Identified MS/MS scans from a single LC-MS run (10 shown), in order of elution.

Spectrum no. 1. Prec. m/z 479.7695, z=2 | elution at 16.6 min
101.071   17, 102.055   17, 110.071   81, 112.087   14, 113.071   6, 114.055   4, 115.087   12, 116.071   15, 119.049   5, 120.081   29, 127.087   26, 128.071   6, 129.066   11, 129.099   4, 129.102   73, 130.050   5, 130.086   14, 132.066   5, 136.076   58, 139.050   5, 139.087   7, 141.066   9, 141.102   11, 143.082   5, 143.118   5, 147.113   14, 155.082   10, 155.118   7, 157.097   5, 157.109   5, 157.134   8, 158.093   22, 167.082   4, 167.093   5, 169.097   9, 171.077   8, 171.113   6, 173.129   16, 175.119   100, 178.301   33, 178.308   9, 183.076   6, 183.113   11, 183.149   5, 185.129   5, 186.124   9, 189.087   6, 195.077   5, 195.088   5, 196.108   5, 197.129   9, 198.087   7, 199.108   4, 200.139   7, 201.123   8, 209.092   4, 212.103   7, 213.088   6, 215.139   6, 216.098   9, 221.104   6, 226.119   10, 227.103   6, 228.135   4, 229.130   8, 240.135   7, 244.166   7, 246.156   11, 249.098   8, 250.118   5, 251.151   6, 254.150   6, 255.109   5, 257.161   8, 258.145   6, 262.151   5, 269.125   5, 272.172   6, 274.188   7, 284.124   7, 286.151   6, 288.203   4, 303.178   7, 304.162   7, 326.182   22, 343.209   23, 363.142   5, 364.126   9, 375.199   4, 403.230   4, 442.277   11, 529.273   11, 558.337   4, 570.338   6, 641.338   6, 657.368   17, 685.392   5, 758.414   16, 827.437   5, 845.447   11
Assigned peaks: {"y1+ +R": 175.12, "y2+ +A": 246.16, "y3+ +P": 343.21, "y4+ +V": 442.28, "y5+ +Q": 570.34, "y6+ +S": 657.37, "y7+ +T": 758.41, "y8+ +S": 845.45, "b2+ +LS": 201.12, "y1-H2O+": 157.11, "y1-NH3+": 158.09, "y2-NH3+": 229.13, "y3-NH3+": 326.18, "y8-H2O+": 827.44, "b2-H2O+": 183.11, "a2+": 173.13, "Q immonium": 101.07, "R-NH3 immonium": 112.09}
Rank 1: LSTSQVPAR (99%)
Share of listed intensity explained: 28%
Bonds covered: 8 of 8
Source protein: Carnitine O-acetyltransferase (O3P69_010322, A0AAW0TSK7)

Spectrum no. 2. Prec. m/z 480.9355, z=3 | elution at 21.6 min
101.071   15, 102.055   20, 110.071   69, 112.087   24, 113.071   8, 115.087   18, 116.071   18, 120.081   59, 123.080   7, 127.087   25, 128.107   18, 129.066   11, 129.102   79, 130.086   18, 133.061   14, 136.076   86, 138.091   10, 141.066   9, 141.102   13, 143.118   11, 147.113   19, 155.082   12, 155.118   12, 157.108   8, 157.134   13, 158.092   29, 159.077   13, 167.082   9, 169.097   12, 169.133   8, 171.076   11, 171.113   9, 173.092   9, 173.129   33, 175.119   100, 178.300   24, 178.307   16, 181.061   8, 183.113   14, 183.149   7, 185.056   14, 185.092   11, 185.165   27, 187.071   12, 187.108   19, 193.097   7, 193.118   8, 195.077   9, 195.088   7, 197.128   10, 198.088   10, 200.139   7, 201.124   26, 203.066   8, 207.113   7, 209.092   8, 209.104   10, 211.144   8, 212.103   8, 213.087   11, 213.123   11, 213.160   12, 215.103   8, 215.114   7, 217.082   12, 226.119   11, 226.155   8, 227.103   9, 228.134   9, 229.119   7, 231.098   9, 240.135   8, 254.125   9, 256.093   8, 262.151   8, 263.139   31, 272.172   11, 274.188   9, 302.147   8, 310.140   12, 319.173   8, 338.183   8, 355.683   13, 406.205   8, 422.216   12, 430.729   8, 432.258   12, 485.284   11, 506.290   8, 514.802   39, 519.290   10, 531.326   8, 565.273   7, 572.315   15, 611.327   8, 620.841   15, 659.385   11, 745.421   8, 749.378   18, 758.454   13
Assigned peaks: {"y1+ +R": 175.12, "y3+ +SG": 319.17, "y4+ +L": 432.26, "y5+ +V": 531.33, "y6+ +Q": 659.39, "y7+ +V": 758.45, "y9++ +NR": 514.80, "y10++ +D": 572.32, "y11++ +P": 620.84, "b2+ +VT": 201.12, "y1-H2O+": 157.11, "y1-NH3+": 158.09, "y2-NH3+": 215.11, "y3-NH3+": 302.15, "y9-NH3++": 506.29, "b2-H2O+": 183.11, "a2+": 173.13, "Q immonium": 101.07, "R-NH3 immonium": 112.09}
Rank 1: VTPDNRVQVLSGR (99%)
Share of listed intensity explained: 25%
Bonds covered: 9 of 12
Source protein: Uncharacterized protein (O3P69_014239, A0AAW0TAL4)

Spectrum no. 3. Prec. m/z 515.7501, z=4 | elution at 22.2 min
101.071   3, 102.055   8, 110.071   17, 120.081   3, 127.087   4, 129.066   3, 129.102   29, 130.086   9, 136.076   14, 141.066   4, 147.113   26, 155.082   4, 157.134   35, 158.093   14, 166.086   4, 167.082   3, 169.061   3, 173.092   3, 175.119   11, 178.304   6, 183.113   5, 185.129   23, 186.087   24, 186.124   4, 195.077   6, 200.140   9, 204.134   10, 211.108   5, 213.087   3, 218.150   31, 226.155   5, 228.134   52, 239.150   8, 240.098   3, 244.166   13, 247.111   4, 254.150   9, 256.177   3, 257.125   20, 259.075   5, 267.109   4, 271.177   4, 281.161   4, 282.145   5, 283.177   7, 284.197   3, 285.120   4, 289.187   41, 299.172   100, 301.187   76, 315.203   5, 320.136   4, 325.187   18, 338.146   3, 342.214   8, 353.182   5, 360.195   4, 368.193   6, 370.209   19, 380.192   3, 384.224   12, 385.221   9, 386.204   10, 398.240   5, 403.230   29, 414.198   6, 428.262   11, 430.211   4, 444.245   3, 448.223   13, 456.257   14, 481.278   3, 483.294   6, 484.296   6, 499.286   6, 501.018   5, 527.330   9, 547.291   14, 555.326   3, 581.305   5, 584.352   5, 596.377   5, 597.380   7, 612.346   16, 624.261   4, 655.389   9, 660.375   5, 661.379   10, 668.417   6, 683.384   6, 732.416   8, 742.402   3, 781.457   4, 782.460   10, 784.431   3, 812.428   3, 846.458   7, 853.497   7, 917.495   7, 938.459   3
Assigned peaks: {"y1+ +K": 147.11, "y2+ +P": 244.17, "y3+ +A": 315.20, "y4+ +E": 444.25, "y5+ +H": 581.31, "y8+ +DEL": 938.46, "b2+ +VR": 256.18, "b3+ +E": 385.22, "b4+ +A": 456.26, "b5+ +V": 555.33, "b6+ +G": 612.35, "b7+ +A": 683.38, "b8+ +E": 812.43, "y1-H2O+": 129.10, "y1-NH3+": 130.09, "y2-H2O+": 226.16, "b2-NH3+": 239.15, "b2-NH3++": 120.08, "b3-NH3+": 368.19, "a4+": 428.26, "a5+": 527.33, "a6+": 584.35, "a7+": 655.39, "a8+": 784.43, "E immonium": 102.06, "H immonium": 110.07, "Y immonium": 136.08}
Rank 1: VREAVGAEM[Oxidation]YDELHEAPK (99%)
Share of listed intensity explained: 23%
Bonds covered: 13 of 17
Source protein: Uncharacterized protein (O3P69_005677, A0AAW0U6N3)
Apparently also in the isolation window: IANAIVM[Oxidation]PGK [z=2] - b2+ 185.13, y2+ 204.13, b3+ 299.17, y3+ 301.19, b4+ 370.21, y4+ 448.22, b5+ 483.29, y5+ 547.29, y6+ 660.38

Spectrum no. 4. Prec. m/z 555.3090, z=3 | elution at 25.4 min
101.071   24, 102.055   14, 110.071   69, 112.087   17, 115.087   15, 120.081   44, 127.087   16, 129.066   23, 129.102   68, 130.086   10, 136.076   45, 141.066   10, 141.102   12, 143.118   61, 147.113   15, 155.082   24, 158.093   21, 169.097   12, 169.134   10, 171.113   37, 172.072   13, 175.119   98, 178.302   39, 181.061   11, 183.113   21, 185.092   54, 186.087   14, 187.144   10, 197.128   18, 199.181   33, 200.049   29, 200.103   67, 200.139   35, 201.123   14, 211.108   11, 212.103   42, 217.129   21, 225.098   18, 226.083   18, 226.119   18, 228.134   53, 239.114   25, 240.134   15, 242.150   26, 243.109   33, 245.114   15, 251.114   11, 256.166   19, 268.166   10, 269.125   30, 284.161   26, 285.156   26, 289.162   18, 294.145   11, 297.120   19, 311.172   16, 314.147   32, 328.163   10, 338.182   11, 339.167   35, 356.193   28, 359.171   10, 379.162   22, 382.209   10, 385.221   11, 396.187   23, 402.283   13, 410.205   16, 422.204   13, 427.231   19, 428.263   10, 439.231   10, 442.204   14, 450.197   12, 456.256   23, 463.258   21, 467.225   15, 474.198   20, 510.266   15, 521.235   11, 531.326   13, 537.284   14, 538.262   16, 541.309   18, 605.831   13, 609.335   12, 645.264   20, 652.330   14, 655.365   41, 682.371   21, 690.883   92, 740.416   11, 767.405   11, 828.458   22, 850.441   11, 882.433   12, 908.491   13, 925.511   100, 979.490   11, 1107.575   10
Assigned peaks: {"y1+ +R": 175.12, "y3+ +KV": 402.28, "y4+ +E": 531.33, "y7+ +PAE": 828.46, "y8+ +P": 925.51, "y8++": 463.26, "y9++ +R": 541.31, "y10++ +E": 605.83, "y11++ +V": 655.37, "y12++ +A": 690.88, "y13++ +V": 740.42, "b2+ +[Acetyl]-AA": 185.09, "b3+ +V": 284.16, "y1-NH3+": 158.09, "y8-NH3+": 908.49, "y12-NH3++": 682.37, "a3+": 256.17, "internal AVA": 242.15, "internal VER": 385.22, "internal AVER": 456.26, "internal PPAEEK": 652.33, "E immonium": 102.06, "R-NH3 immonium": 112.09}
Rank 1: [Acetyl]-AAVAVERPPAEEKVR (99%)
Share of listed intensity explained: 30%
Bonds covered: 10 of 14

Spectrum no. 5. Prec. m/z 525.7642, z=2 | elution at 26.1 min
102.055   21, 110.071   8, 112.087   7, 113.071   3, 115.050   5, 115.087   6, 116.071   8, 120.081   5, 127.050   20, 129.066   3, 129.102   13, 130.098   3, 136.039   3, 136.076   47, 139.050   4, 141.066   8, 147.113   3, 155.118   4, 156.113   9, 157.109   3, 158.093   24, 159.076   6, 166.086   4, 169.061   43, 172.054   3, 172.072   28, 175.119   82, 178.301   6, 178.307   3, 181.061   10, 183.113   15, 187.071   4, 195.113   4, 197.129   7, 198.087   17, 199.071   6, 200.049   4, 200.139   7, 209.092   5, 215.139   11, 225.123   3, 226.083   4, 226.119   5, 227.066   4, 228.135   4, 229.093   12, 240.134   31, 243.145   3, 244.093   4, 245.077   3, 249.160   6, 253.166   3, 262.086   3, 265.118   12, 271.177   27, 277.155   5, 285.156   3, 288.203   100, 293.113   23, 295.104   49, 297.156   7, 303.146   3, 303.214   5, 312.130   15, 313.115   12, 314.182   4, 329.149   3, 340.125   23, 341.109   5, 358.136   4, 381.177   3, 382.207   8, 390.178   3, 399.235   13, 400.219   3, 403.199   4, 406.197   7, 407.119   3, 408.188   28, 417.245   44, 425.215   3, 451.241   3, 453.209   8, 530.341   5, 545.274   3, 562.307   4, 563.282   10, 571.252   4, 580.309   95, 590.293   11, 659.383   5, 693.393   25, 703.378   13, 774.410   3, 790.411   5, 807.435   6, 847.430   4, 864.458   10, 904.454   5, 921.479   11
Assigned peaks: {"y1+ +R": 175.12, "y2+ +I": 288.20, "y3+ +E": 417.25, "y4+ +Y": 580.31, "y5+ +I": 693.39, "y6+ +N": 807.44, "y7+ +G": 864.46, "y8+ +G": 921.48, "b2+ +EG": 187.07, "b3+ +G": 244.09, "b4+ +N": 358.14, "y1-H2O+": 157.11, "y1-NH3+": 158.09, "y2-NH3+": 271.18, "y3-H2O+": 399.24, "y3-NH3+": 400.22, "y4-NH3+": 563.28, "y6-NH3+": 790.41, "y7-NH3+": 847.43, "y8-NH3+": 904.45, "b2-H2O+": 169.06, "b3-H2O+": 226.08, "b4-H2O+": 340.13, "b4-NH3+": 341.11, "b5-H2O+": 453.21, "a1+": 102.06, "a2+": 159.08, "internal GG": 115.05, "internal GN": 172.07, "internal NI-CO": 200.14, "internal NI": 228.14, "internal GGN": 229.09, "internal IY-CO": 249.16, "internal YE-CO": 265.12, "internal IY": 277.16, "internal GNI": 285.16, "internal YE": 293.11, "internal IYE": 406.20, "R-NH3 immonium": 112.09, "Y immonium": 136.08}
Rank 1: EGGNIYEIR (99%)
Share of listed intensity explained: 63%
Bonds covered: 8 of 8
Source protein: NIPSNAP domain-containing protein (O3P69_006000, A0AAW0U4B8)

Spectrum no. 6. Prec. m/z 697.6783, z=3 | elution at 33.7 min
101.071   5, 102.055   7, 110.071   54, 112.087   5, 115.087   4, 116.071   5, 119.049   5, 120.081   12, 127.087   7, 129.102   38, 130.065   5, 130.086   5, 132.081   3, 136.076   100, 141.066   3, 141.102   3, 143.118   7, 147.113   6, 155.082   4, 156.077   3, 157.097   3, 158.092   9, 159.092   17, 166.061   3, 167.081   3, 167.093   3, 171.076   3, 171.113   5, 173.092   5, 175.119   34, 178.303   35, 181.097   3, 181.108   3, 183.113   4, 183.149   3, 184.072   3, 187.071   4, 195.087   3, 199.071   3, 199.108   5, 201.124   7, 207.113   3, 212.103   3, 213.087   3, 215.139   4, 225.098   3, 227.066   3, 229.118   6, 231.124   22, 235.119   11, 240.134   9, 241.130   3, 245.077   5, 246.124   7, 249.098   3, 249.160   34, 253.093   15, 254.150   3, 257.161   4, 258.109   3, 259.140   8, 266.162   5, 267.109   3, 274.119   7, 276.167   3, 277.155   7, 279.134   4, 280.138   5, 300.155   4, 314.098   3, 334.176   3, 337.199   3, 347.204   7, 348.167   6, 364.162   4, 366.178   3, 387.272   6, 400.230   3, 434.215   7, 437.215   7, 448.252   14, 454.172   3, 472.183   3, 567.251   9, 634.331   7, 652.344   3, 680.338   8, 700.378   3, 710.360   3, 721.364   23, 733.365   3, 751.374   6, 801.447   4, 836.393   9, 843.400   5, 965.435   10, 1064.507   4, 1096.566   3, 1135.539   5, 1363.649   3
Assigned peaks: {"y1+ +R": 175.12, "y2+ +T": 276.17, "y3+ +A": 347.20, "y4+ +T": 448.25, "y5+ +W": 634.33, "y6+ +S": 721.36, "y7+ +D": 836.39, "y8+ +E": 965.44, "y9+ +V": 1064.51, "y10+ +A": 1135.54, "y12+ +DL": 1363.65, "b2+ +YL": 277.16, "b3+ +G": 334.18, "b7+": 843.40, "y1-NH3+": 158.09, "b6-H2O+": 710.36, "a2+": 249.16, "internal LG-CO": 143.12, "internal TA-H2O": 155.08, "internal LG": 171.11, "internal TA": 173.09, "internal GE": 187.07, "internal DL-CO": 201.12, "internal HD-CO": 225.10, "internal ED-H2O": 227.07, "internal DL": 229.12, "internal ED": 245.08, "internal SW-CO": 246.12, "internal HD": 253.09, "internal KH": 266.16, "internal SW": 274.12, "internal LGE": 300.16, "internal HDL": 366.18, "internal HDLA": 437.22, "E immonium": 102.06, "H immonium": 110.07, "R-NH3 immonium": 112.09, "Y immonium": 136.08, "W immonium": 159.09}
Rank 1: YLGEKHDLAVEDSWTATR (99%)
Share of listed intensity explained: 57%
Bonds covered: 14 of 17
Source protein: glutathione transferase (O3P69_001317, A0AAW0URR1)

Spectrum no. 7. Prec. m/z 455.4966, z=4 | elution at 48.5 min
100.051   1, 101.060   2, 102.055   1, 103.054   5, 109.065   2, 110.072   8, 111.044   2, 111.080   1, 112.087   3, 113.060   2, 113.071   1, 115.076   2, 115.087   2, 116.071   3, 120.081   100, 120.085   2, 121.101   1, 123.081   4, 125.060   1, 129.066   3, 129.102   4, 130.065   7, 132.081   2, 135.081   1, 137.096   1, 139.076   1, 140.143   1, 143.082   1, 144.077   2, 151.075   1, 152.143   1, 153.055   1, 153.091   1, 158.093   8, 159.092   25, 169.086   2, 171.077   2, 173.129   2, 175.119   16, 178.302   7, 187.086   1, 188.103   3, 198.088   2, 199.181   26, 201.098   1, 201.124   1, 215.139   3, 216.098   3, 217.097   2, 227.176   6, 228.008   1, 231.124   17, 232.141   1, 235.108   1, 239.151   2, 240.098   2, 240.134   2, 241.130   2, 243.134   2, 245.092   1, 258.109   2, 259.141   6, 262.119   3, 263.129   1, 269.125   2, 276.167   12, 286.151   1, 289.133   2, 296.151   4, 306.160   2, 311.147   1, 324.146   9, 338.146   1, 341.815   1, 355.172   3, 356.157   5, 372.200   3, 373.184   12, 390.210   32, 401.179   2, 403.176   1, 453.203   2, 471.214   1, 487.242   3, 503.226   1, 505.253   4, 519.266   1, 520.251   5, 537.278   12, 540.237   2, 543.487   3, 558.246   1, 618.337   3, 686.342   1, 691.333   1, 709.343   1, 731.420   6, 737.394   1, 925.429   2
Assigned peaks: {"y1+ +R": 175.12, "y2+ +T": 276.17, "y3+ +N": 390.21, "y4+ +F": 537.28, "y6+ +SL": 737.39, "b2+ +LL": 227.18, "y1-NH3+": 158.09, "y2-NH3+": 259.14, "y3-H2O+": 372.20, "y3-NH3+": 373.18, "y4-H2O+": 519.27, "y4-NH3+": 520.25, "b6-H2O+": 731.42, "a2+": 199.18, "internal SL-CO": 173.13, "internal NT-CO": 188.10, "internal NT-H2O": 198.09, "internal SL": 201.12, "internal LE-CO": 215.14, "internal NT": 216.10, "internal FS-H2O": 217.10, "internal FS": 235.11, "internal EQ-H2O": 240.10, "internal LE": 243.13, "internal EQ": 258.11, "internal FN": 262.12, "internal HW-CO": 296.15, "internal HW": 324.15, "internal HWF": 471.21, "internal HWFS": 558.25, "E immonium": 102.06, "H immonium": 110.07, "R-NH3 immonium": 112.09, "F immonium": 120.08, "W immonium": 159.09}
Rank 1: LLEQKHWFSLFNTR (90%)
Share of listed intensity explained: 69%
Bonds covered: 6 of 13

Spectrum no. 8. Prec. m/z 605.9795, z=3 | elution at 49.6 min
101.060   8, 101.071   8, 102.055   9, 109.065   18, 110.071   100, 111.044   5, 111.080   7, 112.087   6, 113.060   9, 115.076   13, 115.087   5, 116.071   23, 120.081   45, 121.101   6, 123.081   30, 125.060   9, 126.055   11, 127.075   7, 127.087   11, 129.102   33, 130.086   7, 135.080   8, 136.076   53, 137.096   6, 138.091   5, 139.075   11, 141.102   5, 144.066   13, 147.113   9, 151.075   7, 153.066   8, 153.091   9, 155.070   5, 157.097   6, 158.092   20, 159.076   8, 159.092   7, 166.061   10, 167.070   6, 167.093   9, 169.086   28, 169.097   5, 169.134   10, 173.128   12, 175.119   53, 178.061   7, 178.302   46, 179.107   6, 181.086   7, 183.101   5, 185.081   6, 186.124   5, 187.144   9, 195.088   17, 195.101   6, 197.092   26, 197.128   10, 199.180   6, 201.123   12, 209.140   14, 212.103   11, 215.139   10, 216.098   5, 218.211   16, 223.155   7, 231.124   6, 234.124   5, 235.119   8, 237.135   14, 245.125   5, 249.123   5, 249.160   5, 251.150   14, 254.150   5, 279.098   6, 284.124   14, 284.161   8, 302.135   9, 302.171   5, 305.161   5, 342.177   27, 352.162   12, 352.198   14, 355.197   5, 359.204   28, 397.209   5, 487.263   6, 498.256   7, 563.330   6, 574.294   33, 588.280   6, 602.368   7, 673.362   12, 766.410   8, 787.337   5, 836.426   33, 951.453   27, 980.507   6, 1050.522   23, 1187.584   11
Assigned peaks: {"y1+ +R": 175.12, "y3+ +PS": 359.20, "y4+ +Q": 487.26, "y5+ +S": 574.29, "y6+ +V": 673.36, "y7+ +Y": 836.43, "y8+ +D": 951.45, "y9+ +V": 1050.52, "y10+ +H": 1187.58, "b1+ +[Acetyl]-T": 144.07, "b3+ +AS": 302.14, "b7+": 766.41, "b9+ +VD": 980.51, "y1-NH3+": 158.09, "y2-NH3+": 245.13, "y3-NH3+": 342.18, "b2-H2O+": 197.09, "b3-H2O+": 284.12, "b4-H2O+": 397.21, "b5-H2O+": 498.26, "a1+": 116.07, "internal AS": 159.08, "internal SL-CO": 173.13, "internal LT-CO": 187.14, "internal LT-H2O": 197.13, "internal SL": 201.12, "internal HV-CO": 209.14, "internal LT": 215.14, "internal SQ": 216.10, "internal LH-CO": 223.16, "internal HV": 237.14, "internal LH": 251.15, "internal DY": 279.10, "internal SLT-H2O": 284.16, "internal SLT": 302.17, "internal HVD": 352.16, "internal TLH": 352.20, "Q immonium": 101.07, "H immonium": 110.07, "R-NH3 immonium": 112.09, "Y immonium": 136.08}
Rank 1: [Acetyl]-TASLTLHVDYVSQPSR (99%)
Share of listed intensity explained: 55%
Bonds covered: 11 of 15
Source protein: Uncharacterized protein (O3P69_005677, A0AAW0U6N3)

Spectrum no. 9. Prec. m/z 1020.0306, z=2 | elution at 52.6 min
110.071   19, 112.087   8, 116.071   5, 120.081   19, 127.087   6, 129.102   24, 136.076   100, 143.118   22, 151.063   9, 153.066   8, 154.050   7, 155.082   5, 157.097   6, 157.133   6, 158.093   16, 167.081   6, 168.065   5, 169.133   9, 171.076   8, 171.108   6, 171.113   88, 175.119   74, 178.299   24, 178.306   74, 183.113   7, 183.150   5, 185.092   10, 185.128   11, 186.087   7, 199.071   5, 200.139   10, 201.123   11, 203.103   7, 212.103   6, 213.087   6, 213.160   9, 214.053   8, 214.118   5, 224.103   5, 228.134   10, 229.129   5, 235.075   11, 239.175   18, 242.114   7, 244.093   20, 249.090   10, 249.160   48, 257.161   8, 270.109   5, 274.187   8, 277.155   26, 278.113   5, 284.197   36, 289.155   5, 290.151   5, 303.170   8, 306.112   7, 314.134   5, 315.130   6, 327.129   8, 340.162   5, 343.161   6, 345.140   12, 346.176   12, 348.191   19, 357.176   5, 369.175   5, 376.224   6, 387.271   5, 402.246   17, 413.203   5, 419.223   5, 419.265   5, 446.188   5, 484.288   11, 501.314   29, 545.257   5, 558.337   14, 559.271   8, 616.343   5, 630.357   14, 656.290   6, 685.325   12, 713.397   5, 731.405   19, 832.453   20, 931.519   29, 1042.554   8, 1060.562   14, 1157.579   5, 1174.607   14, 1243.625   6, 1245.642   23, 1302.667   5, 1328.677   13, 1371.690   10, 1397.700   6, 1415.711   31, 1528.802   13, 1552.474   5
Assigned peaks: {"y1+ +R": 175.12, "y2+ +V": 274.19, "y3+ +I": 387.27, "y4+ +N": 501.31, "y5+ +E": 630.36, "y6+ +T": 731.41, "y7+ +T": 832.45, "y8+ +V": 931.52, "y9+ +E": 1060.56, "y10+ +N": 1174.61, "y11+ +A": 1245.64, "b2+ +VA": 171.11, "b3+ +L": 284.20, "y1-NH3+": 158.09, "y2-NH3+": 257.16, "y4-NH3+": 484.29, "y6-H2O+": 713.40, "y9-H2O+": 1042.55, "y10-NH3+": 1157.58, "y12-CH4SO+": 1328.68, "y13-CH4SO+": 1415.71, "y14-CH4SO+": 1528.80, "a2+": 143.12, "internal SM[Oxidation]A": 306.11, "internal ANE": 315.13, "internal TEN-H2O": 327.13, "internal NEV": 343.16, "internal TEN": 345.14, "internal ALY": 348.19, "internal ENI": 357.18, "internal TTEN": 446.19, "R-NH3 immonium": 112.09, "Y immonium": 136.08}
Rank 1: VALYLSM[Oxidation]ANEVTTENIVR (99%)
Share of listed intensity explained: 50%
Bonds covered: 13 of 17
Source protein: 5-formyltetrahydrofolate cyclo-ligase (O3P69_005630, A0AAW0U7E7)

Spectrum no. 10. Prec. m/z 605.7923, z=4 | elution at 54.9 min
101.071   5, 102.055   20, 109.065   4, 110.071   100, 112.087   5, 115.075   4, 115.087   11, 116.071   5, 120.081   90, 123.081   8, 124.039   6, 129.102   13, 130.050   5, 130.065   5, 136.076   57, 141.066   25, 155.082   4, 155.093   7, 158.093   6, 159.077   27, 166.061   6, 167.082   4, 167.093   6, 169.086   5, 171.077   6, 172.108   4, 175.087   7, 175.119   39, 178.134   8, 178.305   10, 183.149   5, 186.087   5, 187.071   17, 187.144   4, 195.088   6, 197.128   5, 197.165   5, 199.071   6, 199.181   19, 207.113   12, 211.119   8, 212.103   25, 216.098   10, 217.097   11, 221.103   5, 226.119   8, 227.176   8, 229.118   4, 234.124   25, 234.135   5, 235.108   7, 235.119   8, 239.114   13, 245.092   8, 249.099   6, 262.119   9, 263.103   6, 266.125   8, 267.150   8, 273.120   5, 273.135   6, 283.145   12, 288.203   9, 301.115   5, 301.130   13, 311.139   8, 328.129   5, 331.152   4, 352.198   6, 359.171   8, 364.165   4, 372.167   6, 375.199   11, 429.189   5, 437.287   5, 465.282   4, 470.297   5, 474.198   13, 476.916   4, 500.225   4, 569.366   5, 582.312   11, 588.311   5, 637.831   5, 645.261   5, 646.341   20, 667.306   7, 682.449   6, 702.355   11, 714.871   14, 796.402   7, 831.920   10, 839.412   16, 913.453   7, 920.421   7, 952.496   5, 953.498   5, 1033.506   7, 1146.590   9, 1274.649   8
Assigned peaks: {"y1+ +R": 175.12, "y3+ +AE": 375.20, "y5+ +YE": 667.31, "y9++": 582.31, "y10++ +Q": 646.34, "y11++ +H": 714.87, "y11+++": 476.92, "y12++ +Y": 796.40, "y13++ +A": 831.92, "y14++ +Y": 913.45, "b2+ +GE": 187.07, "b3+ +N": 301.12, "y1-NH3+": 158.09, "y7-NH3+": 920.42, "y8-NH3+": 1033.51, "y9-NH3+": 1146.59, "y10-NH3+": 1274.65, "y10-NH3++": 637.83, "a2+": 159.08, "a3+": 273.12, "internal LL-CO": 199.18, "internal YA-CO": 207.11, "internal LL": 227.18, "internal NF-CO": 234.12, "internal YA": 235.11, "internal NF": 262.12, "internal HQ": 266.13, "internal YH-CO": 273.14, "internal FY-CO": 283.15, "internal YH": 301.13, "internal FY": 311.14, "internal AYH": 372.17, "internal YHQ": 429.19, "internal AYHQ": 500.23, "Q immonium": 101.07, "E immonium": 102.06, "H immonium": 110.07, "R-NH3 immonium": 112.09, "F immonium": 120.08, "Y immonium": 136.08}
Rank 1: GENFFYAYHQLLNRYEAER (99%)
Share of listed intensity explained: 60%
Bonds covered: 11 of 18

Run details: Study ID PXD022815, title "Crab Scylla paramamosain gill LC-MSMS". The sample analysed here came from Scylla paramamosain. Enzyme: trypsin. Instrument: Orbitrap Fusion Lumos, HCD.